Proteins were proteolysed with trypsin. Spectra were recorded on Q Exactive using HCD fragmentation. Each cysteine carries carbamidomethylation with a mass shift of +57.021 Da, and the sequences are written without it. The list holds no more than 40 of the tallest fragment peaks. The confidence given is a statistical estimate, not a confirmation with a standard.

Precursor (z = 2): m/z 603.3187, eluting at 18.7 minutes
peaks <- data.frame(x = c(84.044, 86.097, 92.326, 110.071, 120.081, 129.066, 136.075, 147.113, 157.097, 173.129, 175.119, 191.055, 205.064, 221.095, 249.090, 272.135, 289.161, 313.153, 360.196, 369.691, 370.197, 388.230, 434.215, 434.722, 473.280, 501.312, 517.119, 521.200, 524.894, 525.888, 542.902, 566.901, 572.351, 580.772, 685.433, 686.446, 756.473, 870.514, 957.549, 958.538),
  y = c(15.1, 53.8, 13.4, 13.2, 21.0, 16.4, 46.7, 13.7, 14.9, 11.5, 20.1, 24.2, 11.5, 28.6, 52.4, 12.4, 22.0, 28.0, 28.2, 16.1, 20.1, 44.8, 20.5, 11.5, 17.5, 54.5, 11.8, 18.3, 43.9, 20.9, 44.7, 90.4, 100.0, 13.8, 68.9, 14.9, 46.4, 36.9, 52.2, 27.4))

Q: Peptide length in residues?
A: Number of residues: 11.

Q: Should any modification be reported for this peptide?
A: Yes, it carries oxidation on M1.

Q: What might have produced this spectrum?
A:
* M(ox)TSNALALVNR 99%

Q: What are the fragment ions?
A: 175.119: y1 | 289.161: y2 | 388.230: y3 | 501.312: y4 | 572.351: y5 | 685.433: y6 | 756.473: y7 | 870.514: y8 | 957.549: y9 | 249.090: b2 | 521.200: b5 | 272.135: y2-NH3 | 221.095: a2 | 86.097: immonium L/I

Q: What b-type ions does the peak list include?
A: b2 and b5.

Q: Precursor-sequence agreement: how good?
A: m/z (calc) = 603.3190; error = -0.5 ppm.

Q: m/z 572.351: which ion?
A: m/z 572.351 = y5; the last 5 residues (ALVNR), charge 1+.

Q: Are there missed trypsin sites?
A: No missed sites.